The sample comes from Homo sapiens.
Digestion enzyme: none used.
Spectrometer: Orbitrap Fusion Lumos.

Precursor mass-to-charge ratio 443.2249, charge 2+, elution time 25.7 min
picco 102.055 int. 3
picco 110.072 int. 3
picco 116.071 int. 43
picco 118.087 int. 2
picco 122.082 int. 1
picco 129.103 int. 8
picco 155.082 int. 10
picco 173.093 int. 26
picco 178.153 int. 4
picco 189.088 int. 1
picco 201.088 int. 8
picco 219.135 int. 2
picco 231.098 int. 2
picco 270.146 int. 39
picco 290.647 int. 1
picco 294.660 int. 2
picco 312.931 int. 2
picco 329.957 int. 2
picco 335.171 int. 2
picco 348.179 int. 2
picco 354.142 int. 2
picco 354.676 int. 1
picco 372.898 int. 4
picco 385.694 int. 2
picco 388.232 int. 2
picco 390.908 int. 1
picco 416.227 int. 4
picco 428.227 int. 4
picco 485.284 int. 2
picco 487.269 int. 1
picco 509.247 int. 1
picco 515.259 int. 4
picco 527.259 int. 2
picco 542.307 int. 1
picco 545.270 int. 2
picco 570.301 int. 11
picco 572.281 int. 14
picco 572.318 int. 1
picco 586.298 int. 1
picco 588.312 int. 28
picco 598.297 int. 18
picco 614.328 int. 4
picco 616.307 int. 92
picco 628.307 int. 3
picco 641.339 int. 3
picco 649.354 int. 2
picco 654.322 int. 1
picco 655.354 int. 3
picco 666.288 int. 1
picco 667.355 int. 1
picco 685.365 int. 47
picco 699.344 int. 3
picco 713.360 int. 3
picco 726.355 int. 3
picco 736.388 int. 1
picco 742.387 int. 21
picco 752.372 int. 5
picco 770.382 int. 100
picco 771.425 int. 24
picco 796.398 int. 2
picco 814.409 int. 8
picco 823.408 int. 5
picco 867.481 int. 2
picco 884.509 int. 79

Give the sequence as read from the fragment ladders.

A precursor at m/z 443.2249 with charge 2+ means a neutral mass of 884.435 Da.

y ladder (C-terminus first), start = water + proton (19.018):
y1 116.071: +97.053 = P
y2 173.093: +57.022 = G
y3 270.146: +97.053 = P
y(n) 614.328: +344.182 = a stretch of undetermined residues
y(n) 685.365: +71.037 = A
y(n) 814.409: +129.044 = E
The last y ion falls 71.03 short of MH+, which corresponds to A

b series from the N-terminal end, starting value H+ (1.007):
b2 201.088: +200.081 = a gap that fits A + E, or C + P (order open)
b4 428.227: +227.139 = a gap that fits A + R, or L/I + N, or Q + V (order open)
b5 515.259: +87.032 = S
b6 616.307: +101.048 = T
b7 713.360: +97.053 = P
b8 770.382: +57.022 = G
Subtract the last b ion from the whole peptide (MH+, less water): 97.05 = P

From b 428.227, y 614.328 and the neutral mass: 156.11 = R

Record: peptide AEARSTPGP, matched; mass 884.435 Da, calculated.

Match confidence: 99%
Interpreted peaks: {"imm E": 102.055, "y1": 116.071, "y2-H2O": 155.082, "y2": 173.093, "int(ST)": 189.088, "b2": 201.088, "y3": 270.146, "b7-H2O²⁺": 348.179, "b8²⁺": 385.694, "int(ARST)": 416.227, "b4": 428.227, "b5": 515.259, "a6": 588.312, "b6-H2O": 598.297, "y6": 614.328, "b6": 616.307, "y7-H2O": 667.355, "y7": 685.365, "b7": 713.360, "a8": 742.387, "b8-H2O": 752.372, "b8": 770.382, "y8-H2O": 796.398, "y8": 814.409}